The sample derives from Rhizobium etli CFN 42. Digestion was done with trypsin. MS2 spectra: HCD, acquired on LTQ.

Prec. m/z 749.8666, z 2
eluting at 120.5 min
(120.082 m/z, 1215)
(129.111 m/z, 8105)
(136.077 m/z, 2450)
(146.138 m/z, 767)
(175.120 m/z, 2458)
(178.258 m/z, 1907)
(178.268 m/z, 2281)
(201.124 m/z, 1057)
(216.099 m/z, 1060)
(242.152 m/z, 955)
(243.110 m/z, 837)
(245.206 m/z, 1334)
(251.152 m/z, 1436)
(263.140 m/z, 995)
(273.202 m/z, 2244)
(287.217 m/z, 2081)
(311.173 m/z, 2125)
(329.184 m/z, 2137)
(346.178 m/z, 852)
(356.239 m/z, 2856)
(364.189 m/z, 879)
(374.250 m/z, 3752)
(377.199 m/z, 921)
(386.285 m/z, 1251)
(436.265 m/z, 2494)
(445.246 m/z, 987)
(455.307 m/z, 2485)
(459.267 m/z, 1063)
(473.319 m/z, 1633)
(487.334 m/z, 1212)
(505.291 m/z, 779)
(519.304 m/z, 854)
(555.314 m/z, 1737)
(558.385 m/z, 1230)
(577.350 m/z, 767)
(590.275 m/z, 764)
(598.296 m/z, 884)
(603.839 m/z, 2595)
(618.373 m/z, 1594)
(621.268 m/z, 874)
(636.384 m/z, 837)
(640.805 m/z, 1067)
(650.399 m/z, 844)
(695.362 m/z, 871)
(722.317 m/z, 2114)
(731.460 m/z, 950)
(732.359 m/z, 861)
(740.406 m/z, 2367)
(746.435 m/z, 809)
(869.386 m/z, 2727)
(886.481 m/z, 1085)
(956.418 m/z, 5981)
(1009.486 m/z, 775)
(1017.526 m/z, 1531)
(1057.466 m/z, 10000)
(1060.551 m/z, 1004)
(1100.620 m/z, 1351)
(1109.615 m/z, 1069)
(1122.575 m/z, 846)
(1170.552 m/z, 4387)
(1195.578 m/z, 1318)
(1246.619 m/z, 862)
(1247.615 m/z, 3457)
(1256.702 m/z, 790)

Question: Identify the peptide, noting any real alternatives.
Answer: LSQLTSFTEDMAR
Conf.: confident

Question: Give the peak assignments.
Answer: Imm-F 120.082 | y1 175.120 | b2 201.124 | b3-H2O 311.173 | b3 329.184 | y3 377.199 | y5 621.268 | y11-H2O++ 640.805 | y6 722.317 | y7 869.386 | y8 956.418 | y9 1057.466 | y10 1170.552

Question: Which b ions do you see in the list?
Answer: b2 and b3.

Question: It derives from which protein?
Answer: Probable transcriptional regulator protein (RHE_CH02900, Q2K668), residues 96 to 108.

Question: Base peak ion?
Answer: The peak at m/z 1057.466 is the ion y9, which here means the last 9 residues (TSFTEDMAR), charge 1+.